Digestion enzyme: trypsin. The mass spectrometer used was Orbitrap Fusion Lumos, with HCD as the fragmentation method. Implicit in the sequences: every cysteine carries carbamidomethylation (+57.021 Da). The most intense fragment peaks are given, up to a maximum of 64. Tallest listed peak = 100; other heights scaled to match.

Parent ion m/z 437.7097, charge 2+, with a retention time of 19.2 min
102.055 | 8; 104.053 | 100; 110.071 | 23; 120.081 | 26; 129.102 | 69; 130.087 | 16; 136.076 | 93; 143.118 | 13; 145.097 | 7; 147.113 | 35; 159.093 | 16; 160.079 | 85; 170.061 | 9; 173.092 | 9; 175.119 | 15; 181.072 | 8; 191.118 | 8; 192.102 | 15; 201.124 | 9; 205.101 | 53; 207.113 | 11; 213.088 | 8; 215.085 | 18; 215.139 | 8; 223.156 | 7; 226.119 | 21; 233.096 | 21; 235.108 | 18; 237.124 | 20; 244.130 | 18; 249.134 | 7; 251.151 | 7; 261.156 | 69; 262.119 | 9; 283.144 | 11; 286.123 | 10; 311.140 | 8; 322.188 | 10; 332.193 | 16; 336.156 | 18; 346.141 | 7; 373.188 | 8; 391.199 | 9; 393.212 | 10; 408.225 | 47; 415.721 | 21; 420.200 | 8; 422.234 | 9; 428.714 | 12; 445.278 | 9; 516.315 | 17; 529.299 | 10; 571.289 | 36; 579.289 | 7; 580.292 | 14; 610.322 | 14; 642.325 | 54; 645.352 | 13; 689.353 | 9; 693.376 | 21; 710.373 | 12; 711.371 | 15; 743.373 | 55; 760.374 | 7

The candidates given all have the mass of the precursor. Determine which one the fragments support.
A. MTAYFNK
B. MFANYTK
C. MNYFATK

Option A: MTAYFNK. The number of matched b and y ions is 7 for A, 2 for B and 2 for C.

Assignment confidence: 0.99
Peaks accounted for:
104.05: immonium M
136.08: immonium Y
129.10: y1-H2O
261.16: y2
743.37: y6
642.33: y5
205.10: a2
408.23: y3
571.29: y4
147.11: y1
120.08: immonium F
233.10: b2
235.11: internal AY
215.09: b2-H2O
336.16: internal TAY
244.13: y2-NH3
130.09: y1-NH3
207.11: internal AY-CO
283.14: internal YF-CO
286.12: b3-H2O
173.09: internal TA
262.12: internal FN
391.20: y3-NH3
311.14: internal YF
145.10: internal TA-CO